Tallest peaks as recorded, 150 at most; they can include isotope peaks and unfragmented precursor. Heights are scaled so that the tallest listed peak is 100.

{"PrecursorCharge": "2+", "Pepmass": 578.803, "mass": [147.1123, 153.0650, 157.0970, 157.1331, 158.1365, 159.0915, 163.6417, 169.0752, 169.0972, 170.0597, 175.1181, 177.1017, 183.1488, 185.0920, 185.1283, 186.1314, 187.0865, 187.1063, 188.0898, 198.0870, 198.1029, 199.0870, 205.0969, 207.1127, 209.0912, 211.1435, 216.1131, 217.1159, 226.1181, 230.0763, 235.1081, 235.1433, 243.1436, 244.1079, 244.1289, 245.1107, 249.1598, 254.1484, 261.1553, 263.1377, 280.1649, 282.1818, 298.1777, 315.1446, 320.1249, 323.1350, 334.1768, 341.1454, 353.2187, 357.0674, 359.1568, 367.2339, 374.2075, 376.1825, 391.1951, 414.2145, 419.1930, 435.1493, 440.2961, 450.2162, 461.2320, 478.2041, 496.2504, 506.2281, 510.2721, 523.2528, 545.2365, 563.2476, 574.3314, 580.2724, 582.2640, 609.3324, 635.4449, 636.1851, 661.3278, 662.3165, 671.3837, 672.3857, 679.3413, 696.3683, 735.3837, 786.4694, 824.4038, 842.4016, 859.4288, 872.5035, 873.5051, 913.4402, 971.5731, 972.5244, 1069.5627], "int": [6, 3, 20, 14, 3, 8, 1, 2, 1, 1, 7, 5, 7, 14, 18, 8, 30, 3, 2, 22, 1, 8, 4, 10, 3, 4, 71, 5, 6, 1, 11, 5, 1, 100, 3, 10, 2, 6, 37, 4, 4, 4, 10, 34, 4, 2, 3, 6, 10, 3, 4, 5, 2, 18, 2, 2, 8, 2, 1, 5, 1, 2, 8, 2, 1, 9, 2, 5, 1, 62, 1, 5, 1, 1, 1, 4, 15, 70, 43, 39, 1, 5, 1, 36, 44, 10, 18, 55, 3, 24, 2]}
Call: SPLYSISSFR
Match confidence: almost certain, 99%
Mods: none | Monoisotopic mass: 1155.5924 Da | Cleavages seen: 7 of 9 | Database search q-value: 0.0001 | Protein match: RNA helicase (ddx-19, Q22308) | Measured neutral mass: 1155.591 Da | Order taken from the database: S7-F9
Peak annotations: a2+ at 157.0970, y1+ at 175.1181, b2+ at 185.0920, b3-H2O+ at 280.1649, b3+ at 298.1777, internal-PLY at 374.2075, b4+ at 461.2320, y4+ at 496.2504, y5+ at 609.3324, y6-NH3+ at 679.3413, y6+ at 696.3683, y7-NH3+ at 842.4016, y7+ at 859.4288, y8+ at 972.5244, y9+ at 1069.5627

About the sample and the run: The biological material was derived from Caenorhabditis elegans. The sample was digested using trypsin. Spectra were acquired on Q Exactive. Where isotope peaks gave a fragment's charge, it was converted to its singly charged m/z.